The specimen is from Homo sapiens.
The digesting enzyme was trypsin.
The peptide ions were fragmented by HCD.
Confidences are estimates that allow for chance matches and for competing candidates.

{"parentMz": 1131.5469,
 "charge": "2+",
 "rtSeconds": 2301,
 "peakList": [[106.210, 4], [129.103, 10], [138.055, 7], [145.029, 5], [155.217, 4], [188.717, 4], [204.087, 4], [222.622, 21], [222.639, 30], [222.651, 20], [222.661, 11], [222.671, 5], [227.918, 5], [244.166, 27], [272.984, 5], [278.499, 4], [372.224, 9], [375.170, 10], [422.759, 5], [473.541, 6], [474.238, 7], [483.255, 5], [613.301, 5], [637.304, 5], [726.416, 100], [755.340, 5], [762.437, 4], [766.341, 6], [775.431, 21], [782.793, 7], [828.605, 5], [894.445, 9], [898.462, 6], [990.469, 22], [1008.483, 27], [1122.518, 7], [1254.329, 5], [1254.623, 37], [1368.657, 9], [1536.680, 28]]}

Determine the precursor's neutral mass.
2261.079 Da [(m/z − 1.00728) × 2].

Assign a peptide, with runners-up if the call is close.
{"MKDVYEKNPQMGDPGSLQPK": "confident"}

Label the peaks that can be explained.
244.17 is y2 +PK; 372.22 is y3 +Q; 726.42 is y7; 898.46 is y9 +GD; 1254.62 is y12 +PQM; 1368.66 is y13 +N; 375.17 is b3 +MKD; 474.24 is b4 +V; 637.30 is b5 +Y; 766.34 is b6 +E; 894.45 is b7 +K; 1008.48 is b8 +N; 1536.68 is b13; 129.10 is y1-H2O; 990.47 is b8-H2O; 483.26 is internal-PGSLQ

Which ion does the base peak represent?
m/z: 726.416 | Ion: y7 | Description: the last 7 residues (PGSLQPK), charge 1+